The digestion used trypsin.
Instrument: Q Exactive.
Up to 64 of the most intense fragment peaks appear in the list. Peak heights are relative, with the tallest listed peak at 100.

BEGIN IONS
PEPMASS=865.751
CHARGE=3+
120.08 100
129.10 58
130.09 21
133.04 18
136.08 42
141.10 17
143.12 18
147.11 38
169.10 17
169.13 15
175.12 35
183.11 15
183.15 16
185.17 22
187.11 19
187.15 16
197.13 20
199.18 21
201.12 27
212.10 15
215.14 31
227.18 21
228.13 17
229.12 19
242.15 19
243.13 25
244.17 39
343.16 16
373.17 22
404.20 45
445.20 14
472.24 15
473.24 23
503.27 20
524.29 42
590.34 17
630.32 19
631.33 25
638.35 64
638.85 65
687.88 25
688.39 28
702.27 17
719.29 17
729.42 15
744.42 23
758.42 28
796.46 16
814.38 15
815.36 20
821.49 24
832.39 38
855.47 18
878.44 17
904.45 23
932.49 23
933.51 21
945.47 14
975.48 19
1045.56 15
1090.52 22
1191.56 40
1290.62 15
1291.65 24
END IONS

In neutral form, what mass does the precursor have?
A neutral mass of 2594.231 Da follows from (m/z − 1.00728) × 3.

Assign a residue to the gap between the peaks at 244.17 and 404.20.
The interval measures 160.03 and matches cysteine (C) with carbamidomethylation, residue mass 160.03.

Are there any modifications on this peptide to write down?
Affirmative: carbamidomethylation on C9, carbamidomethylation on C16 and carbamidomethylation on C20.

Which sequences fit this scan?
QFGQEEIIC[+57.0215]SLVTDAC[+57.0215]IQVC[+57.0215]PK (0.99)

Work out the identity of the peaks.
{"y1": 147.11, "y2": 244.17, "y3": 404.20, "y4": 503.27, "y5": 631.33, "y6": 744.42, "y7": 904.45, "y8": 975.48, "y9": 1090.52, "y10": 1191.56, "y11": 1290.62, "b6": 719.29, "b7": 832.39, "b8": 945.47, "y1-H2O": 129.10, "y1-NH3": 130.09, "b6-NH3": 702.27, "b7-H2O": 814.38, "b7-NH3": 815.36, "Imm-F": 120.08, "Imm-C(cam)": 133.04}

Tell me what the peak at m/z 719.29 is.
The ion b6 accounts for m/z 719.29: the first 6 residues (QFGQEE), charge 1+.

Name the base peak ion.
That's Imm-F at m/z 120.08, in other words the immonium ion of phenylalanine.